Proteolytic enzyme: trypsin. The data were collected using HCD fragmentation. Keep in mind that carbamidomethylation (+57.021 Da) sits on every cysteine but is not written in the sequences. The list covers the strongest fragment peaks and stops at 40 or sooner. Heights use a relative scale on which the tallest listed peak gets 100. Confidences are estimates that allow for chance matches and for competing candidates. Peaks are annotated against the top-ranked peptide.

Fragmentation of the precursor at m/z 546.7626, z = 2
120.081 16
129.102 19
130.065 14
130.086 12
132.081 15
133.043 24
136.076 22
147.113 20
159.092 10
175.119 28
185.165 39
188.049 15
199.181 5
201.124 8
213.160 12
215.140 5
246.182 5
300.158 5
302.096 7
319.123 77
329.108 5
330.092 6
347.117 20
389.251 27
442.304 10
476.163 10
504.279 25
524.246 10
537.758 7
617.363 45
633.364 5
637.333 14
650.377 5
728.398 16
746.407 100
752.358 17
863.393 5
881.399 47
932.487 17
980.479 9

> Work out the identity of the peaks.
a1: 133.043
immonium W: 159.092
y1: 175.119
int. TL: 215.140
a2: 319.123
b2-H2O: 329.108
b2: 347.117
y3: 389.251
b3: 476.163
y4: 504.279
parent-H2O^2+: 537.758
y5: 617.363
y6-H2O: 728.398
y6: 746.407
y7: 932.487

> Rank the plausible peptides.
#1 CWELDTLR: 99%
Apparently also in the isolation window: LVEDLFSDR, charge 2, m/z 547.28; its peaks: b2 213.160, y4 524.246, y5 637.333, y6 752.358, y7 881.399